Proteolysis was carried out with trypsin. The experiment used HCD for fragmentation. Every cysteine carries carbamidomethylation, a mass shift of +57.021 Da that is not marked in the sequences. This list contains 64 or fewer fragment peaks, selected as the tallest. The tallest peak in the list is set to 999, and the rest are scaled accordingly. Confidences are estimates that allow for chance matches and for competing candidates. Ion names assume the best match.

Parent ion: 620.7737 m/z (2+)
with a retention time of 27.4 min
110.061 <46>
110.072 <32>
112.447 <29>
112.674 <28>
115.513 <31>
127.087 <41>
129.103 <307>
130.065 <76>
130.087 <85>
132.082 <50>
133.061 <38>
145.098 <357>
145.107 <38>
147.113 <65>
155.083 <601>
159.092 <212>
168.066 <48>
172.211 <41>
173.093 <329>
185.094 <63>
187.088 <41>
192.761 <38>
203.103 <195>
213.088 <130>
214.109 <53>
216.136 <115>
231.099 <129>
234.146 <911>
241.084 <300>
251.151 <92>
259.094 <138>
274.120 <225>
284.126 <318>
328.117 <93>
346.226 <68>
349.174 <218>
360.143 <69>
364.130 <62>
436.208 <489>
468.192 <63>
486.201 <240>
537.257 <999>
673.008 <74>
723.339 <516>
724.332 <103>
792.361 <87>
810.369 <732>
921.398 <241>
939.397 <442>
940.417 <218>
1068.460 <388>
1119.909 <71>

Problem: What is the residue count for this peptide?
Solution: It contains 11 residues.

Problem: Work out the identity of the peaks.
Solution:
129.10	y1-H2O+
130.09	y1-NH3+
145.10	a2+
147.11	y1+
155.08	b2-H2O+
159.09	immonium W
173.09	b2+
203.10	internal TE-CO
213.09	internal TE-H2O
216.14	y2-H2O+
231.10	internal TE
234.15	y2+
241.08	internal EE-H2O
259.09	internal EE
274.12	internal SW
284.13	b3-H2O+
349.17	y3+
360.14	internal TEE
436.21	y4+
537.26	y5+
723.34	y6+
792.36	y7-H2O+
810.37	y7+
921.40	y8-H2O+
939.40	y8+
1068.46	y9+

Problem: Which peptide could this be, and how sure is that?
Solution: ATEESWTSN[Deamidated]SK 99%

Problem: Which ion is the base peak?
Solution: m/z 537.257 is identified as y5+, representing the last 5 residues (TSNSK), charge 1+.